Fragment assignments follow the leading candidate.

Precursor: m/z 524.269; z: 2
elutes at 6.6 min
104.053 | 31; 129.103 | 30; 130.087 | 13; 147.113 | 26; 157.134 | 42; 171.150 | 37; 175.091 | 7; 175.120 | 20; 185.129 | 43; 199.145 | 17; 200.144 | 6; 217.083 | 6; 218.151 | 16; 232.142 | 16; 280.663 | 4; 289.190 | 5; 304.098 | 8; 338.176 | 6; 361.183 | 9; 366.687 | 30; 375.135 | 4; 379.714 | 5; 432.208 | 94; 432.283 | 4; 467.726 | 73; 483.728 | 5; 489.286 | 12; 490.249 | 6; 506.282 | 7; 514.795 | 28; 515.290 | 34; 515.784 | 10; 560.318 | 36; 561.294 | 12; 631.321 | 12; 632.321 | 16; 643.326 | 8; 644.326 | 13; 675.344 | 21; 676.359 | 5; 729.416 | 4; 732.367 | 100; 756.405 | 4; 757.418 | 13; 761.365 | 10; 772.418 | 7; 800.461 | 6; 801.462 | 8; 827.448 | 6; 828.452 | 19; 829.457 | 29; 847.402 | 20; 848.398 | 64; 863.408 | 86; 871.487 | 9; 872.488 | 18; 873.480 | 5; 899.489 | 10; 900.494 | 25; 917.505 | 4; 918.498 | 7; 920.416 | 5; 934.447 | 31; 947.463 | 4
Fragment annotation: y1 = 175.120, y2 = 232.142, y3 = 361.183, y5 = 560.318, y5^2+ = 280.663, y6 = 675.344, y6^2+ = 338.176, y7 = 732.367, y7^2+ = 366.687, y8 = 863.408, y8^2+ = 432.208, y9 = 934.447, y9^2+ = 467.726, b2 = 185.129, a2 = 157.134, internal MGD = 304.098, internal AMGD = 375.135, immonium M = 104.053
Leading candidate: LAMGDAKEGR
Confidence: 0.99
PTMs: none
Chemical formula: C42H74N14O15S
Cleavages seen: 8 of 9
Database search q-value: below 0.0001
Taxon: Acididesulfobacillus acetoxydans
Observed mass: 1046.523 Da

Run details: The sample was taken from Acididesulfobacillus acetoxydans. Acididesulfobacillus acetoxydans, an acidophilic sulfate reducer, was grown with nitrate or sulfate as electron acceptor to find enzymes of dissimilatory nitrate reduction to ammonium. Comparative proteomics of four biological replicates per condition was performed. The digesting enzyme was trypsin. These are HCD spectra acquired on Orbitrap Exploris 480.